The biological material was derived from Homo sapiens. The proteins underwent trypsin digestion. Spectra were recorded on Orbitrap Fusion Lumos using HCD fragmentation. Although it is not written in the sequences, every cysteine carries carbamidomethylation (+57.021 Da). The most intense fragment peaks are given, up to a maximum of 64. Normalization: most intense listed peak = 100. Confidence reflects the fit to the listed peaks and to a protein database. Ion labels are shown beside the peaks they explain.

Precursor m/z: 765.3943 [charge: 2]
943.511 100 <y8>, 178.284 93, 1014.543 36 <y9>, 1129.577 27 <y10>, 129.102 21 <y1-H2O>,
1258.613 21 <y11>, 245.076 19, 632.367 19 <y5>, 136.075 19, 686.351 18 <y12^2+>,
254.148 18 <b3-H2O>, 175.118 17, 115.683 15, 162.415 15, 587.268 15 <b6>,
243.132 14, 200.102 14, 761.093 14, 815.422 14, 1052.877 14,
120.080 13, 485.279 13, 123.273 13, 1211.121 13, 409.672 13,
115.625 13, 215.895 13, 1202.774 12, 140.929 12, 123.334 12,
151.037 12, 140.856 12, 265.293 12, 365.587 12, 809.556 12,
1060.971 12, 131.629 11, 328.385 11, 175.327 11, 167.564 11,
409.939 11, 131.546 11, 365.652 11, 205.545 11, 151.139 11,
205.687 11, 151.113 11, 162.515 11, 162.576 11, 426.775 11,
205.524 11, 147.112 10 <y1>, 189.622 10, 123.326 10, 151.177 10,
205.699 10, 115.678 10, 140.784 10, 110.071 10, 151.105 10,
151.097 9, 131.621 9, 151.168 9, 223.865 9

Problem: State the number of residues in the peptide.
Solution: It contains 14 residues.

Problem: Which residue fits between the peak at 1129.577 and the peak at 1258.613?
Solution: With a residue mass of 129.043, glutamate (E) matches the gap of 129.036.

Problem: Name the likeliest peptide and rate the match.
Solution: ASLEDAPVDDLTRK
Est. probability: 99%